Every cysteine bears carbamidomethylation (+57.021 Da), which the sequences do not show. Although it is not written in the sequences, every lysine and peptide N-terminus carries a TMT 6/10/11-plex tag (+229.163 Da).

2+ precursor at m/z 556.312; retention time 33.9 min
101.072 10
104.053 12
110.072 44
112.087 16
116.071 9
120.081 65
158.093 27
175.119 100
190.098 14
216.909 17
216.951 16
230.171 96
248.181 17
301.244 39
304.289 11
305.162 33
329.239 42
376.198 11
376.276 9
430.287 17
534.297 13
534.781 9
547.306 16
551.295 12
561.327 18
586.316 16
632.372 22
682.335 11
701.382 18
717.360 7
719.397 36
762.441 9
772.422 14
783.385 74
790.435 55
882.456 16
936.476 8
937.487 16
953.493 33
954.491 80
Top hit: VTMASAFR 99%
Formula: C46[13C]4H83N12[15N]O13S
Intensity explained: 66%
Bond coverage: 6 of 7
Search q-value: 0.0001
From protein: Fibronectin type III and SPRY domain containing 1-like (Fsd1l, A0A0G2JZ60)
Protein's organism: Rattus norvegicus
Neutral mass: 1110.609 Da
Residues whose order the peaks leave open: A4-S5
What each peak is: 104.053 = imm. M, 112.087 = imm. R-NH3, 120.081 = imm. F, 158.093 = y1-NH3, 175.119 = y1, 230.171 = tag ion, 301.244 = a1, 305.162 = y2-NH3, 329.239 = b1, 376.198 = y3-NH3, 430.287 = b2, 547.306 = prec-H2O(2+), 551.295 = y5, 561.327 = b3, 682.335 = y6, 701.382 = b5-H2O, 719.397 = b5, 762.441 = a6, 772.422 = b6-H2O, 783.385 = y7, 790.435 = b6

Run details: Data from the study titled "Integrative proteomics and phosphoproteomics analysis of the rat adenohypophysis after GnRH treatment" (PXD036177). Sample species: Rattus norvegicus. Sample conditions: material: adenohypophysis; multiplexed conditions: negative control and GnRH (gonadorelin) treated. Proteins were digested with trypsin. Fragmentation was carried out by HCD, with Q Exactive HF as the instrument.